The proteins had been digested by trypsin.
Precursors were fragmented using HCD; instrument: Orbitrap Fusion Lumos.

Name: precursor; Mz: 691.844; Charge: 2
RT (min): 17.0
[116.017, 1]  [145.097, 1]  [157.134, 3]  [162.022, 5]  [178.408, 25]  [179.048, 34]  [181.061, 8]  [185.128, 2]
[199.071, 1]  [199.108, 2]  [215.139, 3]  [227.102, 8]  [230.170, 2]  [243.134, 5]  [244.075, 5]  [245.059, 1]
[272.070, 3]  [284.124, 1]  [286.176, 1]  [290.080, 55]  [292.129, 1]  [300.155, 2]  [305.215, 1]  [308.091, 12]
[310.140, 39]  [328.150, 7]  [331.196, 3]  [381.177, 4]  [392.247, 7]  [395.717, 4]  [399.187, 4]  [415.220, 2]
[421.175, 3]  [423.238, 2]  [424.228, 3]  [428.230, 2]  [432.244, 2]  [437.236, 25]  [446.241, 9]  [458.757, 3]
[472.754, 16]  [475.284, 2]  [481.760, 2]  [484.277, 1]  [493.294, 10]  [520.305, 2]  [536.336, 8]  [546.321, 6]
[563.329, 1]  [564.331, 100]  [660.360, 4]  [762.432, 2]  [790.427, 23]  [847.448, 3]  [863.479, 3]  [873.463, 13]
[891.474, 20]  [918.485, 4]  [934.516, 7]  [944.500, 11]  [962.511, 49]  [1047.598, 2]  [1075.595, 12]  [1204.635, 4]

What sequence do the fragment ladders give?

The precursor ion at m/z 691.844 carries charge 2+, so its neutral mass is 1381.673 Da.

y series, reading in from the C-terminus, initial value water plus a proton (19.018):
y1 179.048: +160.030 = C(+57.02)
y2 308.091: +129.043 = E
y3 421.175: +113.084 = L/I
Spacing between the final y ion and MH+: 961.51 = a stretch of undetermined residues

b ladder, read from the N-terminal end, beginning with a proton (1.007):
b1 392.247: +391.240 = S with the terminal +304.21
b2 493.294: +101.047 = T
b3 564.331: +71.037 = A
b5 790.427: +226.096 = possibly E + P (order not shown)
b6 891.474: +101.047 = T
b7 962.511: +71.037 = A
b8 1075.595: +113.084 = L/I
b9 1204.635: +129.040 = E
Last b -> MH+ - H2O (whole peptide): 160.04 = C(+57.02)

The steps fix [+304.2071]-STA[gap 226.096]TALEC[+57.0215], where a mass stands for residues that they leave open. Any L could be I.

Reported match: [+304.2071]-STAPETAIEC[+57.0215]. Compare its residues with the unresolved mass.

226.096 = PE (calculated 226.095)
The peptide's calculated mass is 1381.672 Da.

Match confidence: very strong, 99%
Assigned peaks: 157.134: internal AI-CO, 179.048: y_1, 185.128: internal AI, 199.108: internal PE-CO, 215.139: internal IE-CO, 227.102: internal PE, 243.134: internal IE, 286.176: internal TAI, 290.080: y_2-H2O, 305.215: whole tag, 308.091: y_2, 310.140: internal PET-H2O, 328.150: internal PET, 392.247: b_1, 399.187: internal TAPE, 415.220: internal ETAI, 421.175: y_3, 475.284: b_2-H2O, 493.294: b_2, 536.336: a_3, 546.321: b_3-H2O, 564.331: b_3, 762.432: a_5, 790.427: b_5, 863.479: a_6, 873.463: b_6-H2O, 891.474: b_6, 934.516: a_7, 944.500: b_7-H2O, 962.511: b_7, 1047.598: a_8, 1075.595: b_8, 1204.635: b_9